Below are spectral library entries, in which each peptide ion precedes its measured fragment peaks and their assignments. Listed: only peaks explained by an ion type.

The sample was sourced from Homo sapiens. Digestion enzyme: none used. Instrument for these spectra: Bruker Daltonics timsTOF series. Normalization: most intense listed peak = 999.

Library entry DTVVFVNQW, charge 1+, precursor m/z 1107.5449
316.15/283 "b3",
387.22/151 "a4",
397.20/199 "b4-H2O",
415.22/539 "b4",
447.19/144 "y3",
529.24/160 "y4-NH3",
544.28/264 "b5-H2O",
546.28/347 "y4",
562.28/677 "b5",
643.34/510 "b6-H2O",
661.34/439 "b6",
693.33/999 "y5",
757.36/281 "b7-H2O",
775.39/340 "b7",
886.40/255 "b8-NH3",
903.46/239 "b8",
1090.52/374 "prec-NH3"
Confidence: very high, 99%

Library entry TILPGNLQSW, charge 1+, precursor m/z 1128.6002
328.22/19 "b3",
382.20/48 "internal LPGN",
420.18/25 "y3",
510.26/140 "internal PGNLQ",
578.32/12 "b6-H2O",
596.34/52 "b6",
597.30/100 "internal PGNLQS",
691.41/15 "b7-H2O",
692.40/52 "b7-NH3",
709.42/152 "b7",
783.37/35 "y7-H2O",
784.36/132 "y7-NH3",
801.39/999 "y7",
819.47/21 "b8-H2O",
820.45/52 "b8-NH3",
837.48/147 "b8",
896.47/46 "y8-H2O",
914.47/324 "y8",
924.51/87 "b9",
1110.60/16 "prec-H2O"
Confidence: very high, 99%